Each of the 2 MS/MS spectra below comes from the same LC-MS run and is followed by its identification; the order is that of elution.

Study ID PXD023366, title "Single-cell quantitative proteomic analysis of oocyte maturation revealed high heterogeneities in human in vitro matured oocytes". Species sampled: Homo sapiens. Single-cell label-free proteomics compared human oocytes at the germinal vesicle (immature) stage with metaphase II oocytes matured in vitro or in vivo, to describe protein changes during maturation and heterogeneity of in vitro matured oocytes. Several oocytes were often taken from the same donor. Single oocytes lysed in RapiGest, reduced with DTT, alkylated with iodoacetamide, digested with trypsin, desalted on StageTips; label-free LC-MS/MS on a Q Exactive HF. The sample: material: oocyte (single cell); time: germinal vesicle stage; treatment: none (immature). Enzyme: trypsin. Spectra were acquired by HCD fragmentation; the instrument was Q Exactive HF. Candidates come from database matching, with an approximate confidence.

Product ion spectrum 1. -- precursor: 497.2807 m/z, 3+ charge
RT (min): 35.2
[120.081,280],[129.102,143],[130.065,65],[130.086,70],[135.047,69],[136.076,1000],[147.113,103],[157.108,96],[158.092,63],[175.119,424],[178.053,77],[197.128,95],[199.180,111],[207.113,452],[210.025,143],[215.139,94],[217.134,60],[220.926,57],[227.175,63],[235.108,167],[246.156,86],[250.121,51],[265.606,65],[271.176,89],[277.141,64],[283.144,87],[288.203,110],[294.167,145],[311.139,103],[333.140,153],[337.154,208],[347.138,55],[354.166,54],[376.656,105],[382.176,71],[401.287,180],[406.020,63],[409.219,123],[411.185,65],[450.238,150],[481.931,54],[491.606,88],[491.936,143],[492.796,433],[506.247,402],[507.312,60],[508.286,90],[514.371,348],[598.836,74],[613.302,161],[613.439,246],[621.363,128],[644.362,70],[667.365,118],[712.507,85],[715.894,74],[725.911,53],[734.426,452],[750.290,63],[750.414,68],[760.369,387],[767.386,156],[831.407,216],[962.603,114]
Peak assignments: y1 +R = 175.119, y2 +L = 288.203, y3 +L = 401.287, y4 +L = 514.371, y5 +V = 613.439, y6 +V = 712.507, y8 +YS = 962.603, y10²⁺ +PD[Cation:Na] = 598.836, y11²⁺ +H = 667.365, b2 +RH = 294.167, y1-H2O = 157.108, y1-NH3 = 158.092, y2-NH3 = 271.176, b2-NH3 = 277.141, parent-NH3³⁺ = 491.606, imm. Y = 136.076, parent-NH3³⁺ iso1 = 491.936
Leading candidate: RHPDYSVVLLLR and a sodium ion in place of a proton (+21.982 Da), position not fixed by the fragments (prob. 0.90)

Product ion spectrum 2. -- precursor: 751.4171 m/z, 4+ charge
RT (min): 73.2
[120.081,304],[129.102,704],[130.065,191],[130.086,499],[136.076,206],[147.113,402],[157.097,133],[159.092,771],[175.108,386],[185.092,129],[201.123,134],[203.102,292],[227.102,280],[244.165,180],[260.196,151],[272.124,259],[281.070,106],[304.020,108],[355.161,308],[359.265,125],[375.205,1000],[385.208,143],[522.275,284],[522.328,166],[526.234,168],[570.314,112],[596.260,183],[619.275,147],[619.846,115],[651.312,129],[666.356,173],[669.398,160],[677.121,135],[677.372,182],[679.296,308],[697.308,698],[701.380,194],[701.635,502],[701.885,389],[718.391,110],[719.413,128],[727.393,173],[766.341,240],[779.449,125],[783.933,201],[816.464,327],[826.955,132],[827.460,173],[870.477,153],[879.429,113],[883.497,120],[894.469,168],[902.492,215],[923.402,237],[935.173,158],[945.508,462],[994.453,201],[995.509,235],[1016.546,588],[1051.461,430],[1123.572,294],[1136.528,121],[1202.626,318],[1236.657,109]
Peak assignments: y1 +K = 147.113, y5 = 666.356, y6 +L = 779.449, y7 +D = 894.469, y8 +T = 995.509, y9 +Q = 1123.572, y10 +L = 1236.657, y13³⁺ +SQL = 522.275, y25³⁺ = 902.492, y25⁴⁺ = 677.121, y26⁴⁺ +P = 701.380, b15²⁺ = 719.413, b17²⁺ +SQ = 826.955, b18²⁺ +L = 883.497, y1-H2O = 129.102, y1-NH3 = 130.086, imm. F = 120.081, y25⁴⁺ iso1 = 677.372, y26⁴⁺ iso1 = 701.635, y26⁴⁺ iso2 = 701.885, b17²⁺ iso1 = 827.460
Leading candidate: KAPPPLAAALAHEAVSQLLQTDLSEFRK with an M+1 precursor (prob. 0.90)